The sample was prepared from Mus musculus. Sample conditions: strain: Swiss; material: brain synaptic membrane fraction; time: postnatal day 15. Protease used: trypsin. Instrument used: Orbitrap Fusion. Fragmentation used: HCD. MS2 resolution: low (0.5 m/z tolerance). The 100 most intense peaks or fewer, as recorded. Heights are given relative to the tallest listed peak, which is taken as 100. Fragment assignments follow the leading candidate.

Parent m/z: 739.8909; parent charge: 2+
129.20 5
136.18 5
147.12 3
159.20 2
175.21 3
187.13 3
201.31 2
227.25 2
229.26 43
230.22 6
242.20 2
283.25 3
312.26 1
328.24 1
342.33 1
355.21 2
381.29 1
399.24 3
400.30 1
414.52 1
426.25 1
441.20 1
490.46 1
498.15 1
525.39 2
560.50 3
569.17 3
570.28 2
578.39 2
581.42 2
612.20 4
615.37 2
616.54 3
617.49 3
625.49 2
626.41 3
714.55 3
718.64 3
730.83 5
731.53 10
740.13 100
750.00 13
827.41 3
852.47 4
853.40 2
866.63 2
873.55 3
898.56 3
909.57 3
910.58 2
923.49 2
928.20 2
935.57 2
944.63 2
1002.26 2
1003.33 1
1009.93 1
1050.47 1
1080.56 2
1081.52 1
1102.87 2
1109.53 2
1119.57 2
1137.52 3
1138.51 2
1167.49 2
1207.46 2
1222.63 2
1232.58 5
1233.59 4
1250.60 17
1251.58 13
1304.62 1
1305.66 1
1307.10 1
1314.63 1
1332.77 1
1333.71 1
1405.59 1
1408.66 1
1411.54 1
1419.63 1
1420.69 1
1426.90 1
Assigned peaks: p-H2O 2+ (730.83), b2 (129.20), b5 (399.24), y1 (175.21), y11 (1137.52), y10 (1080.56), y11 isotope (1138.51), y11-H2O (1119.57), b6 (498.15), y10 isotope (1081.52), b5-H2O (381.29), b4 (342.33), b5 isotope (400.30), b14 (1304.62), b14 isotope (1305.66)
Matches:
1. AGGRGVAPEDPPSIR (prob. 90%)
Mods: none; Elemental formula: C62H103N21O21; Calculated monoisotopic mass: 1477.7637 Da; Precursor mass error: +2.4 ppm; Source protein: Homeobox protein Nkx-3.1 (Nkx3-1, P97436); Species: Mus musculus; Precursor neutral mass: 1477.767 Da